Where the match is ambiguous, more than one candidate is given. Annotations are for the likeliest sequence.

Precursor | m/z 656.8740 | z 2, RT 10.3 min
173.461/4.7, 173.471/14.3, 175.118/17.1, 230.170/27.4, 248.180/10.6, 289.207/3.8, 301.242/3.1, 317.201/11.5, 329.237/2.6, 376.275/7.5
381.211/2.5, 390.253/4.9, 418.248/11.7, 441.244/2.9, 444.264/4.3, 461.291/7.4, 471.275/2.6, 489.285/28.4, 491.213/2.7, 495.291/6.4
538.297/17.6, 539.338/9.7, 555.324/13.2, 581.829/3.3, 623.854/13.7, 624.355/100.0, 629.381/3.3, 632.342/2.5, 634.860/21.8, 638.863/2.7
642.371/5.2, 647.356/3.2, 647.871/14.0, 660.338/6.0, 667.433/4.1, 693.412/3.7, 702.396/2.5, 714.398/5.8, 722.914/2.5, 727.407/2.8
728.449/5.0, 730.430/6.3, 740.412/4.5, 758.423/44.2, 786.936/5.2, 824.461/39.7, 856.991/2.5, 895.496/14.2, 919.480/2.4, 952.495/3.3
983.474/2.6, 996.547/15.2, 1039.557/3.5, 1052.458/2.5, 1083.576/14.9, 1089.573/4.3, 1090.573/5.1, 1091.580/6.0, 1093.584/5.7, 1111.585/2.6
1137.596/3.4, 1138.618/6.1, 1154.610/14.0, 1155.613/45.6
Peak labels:
| m/z | ion |
|---|---|
| 175.118 | y1 |
| 555.324 | y5 |
| 727.407 | y7 |
| 824.461 | y8 |
| 895.496 | y9 |
| 996.547 | y10 |
| 317.201 | b1 |
| 418.248 | b2 |
| 489.285 | b3 |
| 758.423 | b6 |
| 1039.557 | b9 |
| 1138.618 | b10 |
| 441.244 | y4-NH3 |
| 538.297 | y5-NH3 |
| 471.275 | b3-H2O |
| 740.412 | b6-H2O |
| 289.207 | a1 |
| 390.253 | a2 |
| 461.291 | a3 |
| 730.430 | a6 |
| 647.871 | precursor-H2O++ |
| 381.211 | int. PPSV |
| 230.170 | whole tag |
Top candidate: (+229.16)-STAPATPPSVR
Conf.: high
Also possible: none in contention
Modifications: a TMT 6/10/11-plex tag on the N-terminus
Elemental formula: C54[13C]4H98N15[15N]O18
Calculated mass: 1311.7350 Da
Error: -1.1 ppm
Intensity explained: 45%
Bonds covered: 7 of 10
Measured neutral mass: 1311.733 Da
Residues whose order the peaks leave open: A5-T6, P7-S9

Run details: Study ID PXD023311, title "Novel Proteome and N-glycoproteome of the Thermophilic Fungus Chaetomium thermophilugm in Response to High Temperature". Species of origin: Thermochaetoides thermophila. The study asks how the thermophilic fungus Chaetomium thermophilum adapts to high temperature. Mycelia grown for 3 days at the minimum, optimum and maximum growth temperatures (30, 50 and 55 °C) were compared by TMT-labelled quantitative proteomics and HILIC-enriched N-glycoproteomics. Sample conditions: strain: CGMCC 3.17990; material: mycelium; medium: CCM medium; time: 3 days growth; temperature: 30, 50 and 55 °C mixed in one TMT set; fraction: 10. For digestion, trypsin was used. The measurements used Q Exactive Plus as the mass spectrometer and HCD for fragmentation.